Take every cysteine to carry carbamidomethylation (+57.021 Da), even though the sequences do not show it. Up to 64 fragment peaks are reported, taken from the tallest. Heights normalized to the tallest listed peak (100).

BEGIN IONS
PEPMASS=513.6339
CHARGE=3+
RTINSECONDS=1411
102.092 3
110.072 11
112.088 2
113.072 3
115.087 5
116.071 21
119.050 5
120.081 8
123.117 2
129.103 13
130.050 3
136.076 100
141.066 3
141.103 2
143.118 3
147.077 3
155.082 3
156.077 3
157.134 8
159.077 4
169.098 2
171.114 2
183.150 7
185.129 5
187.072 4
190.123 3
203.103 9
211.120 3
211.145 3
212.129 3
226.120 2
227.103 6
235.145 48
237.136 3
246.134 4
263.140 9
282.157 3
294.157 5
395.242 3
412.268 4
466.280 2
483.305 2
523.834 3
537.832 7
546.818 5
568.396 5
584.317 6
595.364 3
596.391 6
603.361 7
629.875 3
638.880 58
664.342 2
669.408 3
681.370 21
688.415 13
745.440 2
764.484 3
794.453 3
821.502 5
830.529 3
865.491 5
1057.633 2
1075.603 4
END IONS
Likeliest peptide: YVAIARALPAGPRPS (secure)
Modifications: none
Matched intensity: 67%
Bonds covered: 9 of 14
Taxon: Homo sapiens
Fragment assignments:
203.103 y2
584.317 y6
681.370 y7
794.453 y8
865.491 y9
546.818 y11++
603.361 y12++
638.880 y13++
688.415 y14++
263.140 b2
745.440 b7
664.342 y7-NH3
1075.603 y11-NH3
629.875 y13-H2O++
235.145 a2
141.103 int PA-CO
143.118 int VA-CO
155.082 int GP
157.134 int AI-CO
169.098 int PA
171.114 int VA
183.150 int LP-CO
185.129 int AI
211.145 int LP
226.120 int PAG
412.268 int AIAR
112.088 immonium R-NH3
136.076 immonium Y

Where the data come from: Taxon: Homo sapiens. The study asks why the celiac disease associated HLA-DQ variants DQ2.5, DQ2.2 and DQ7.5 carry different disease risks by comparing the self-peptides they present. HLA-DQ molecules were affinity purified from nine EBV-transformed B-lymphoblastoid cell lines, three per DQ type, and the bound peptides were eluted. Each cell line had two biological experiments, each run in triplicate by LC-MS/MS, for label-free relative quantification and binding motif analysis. Sample details: strain: EBV-transformed B-lymphoblastoid cell line; material: cells; medium: RPMI with 10% fetal calf serum; extract: HLA-DQ bound peptides, anti-DQ affinity purification and acid elution; method: nano-LC C18, Q Exactive data-dependent acquisition, positive mode. The fragmentation method was HCD.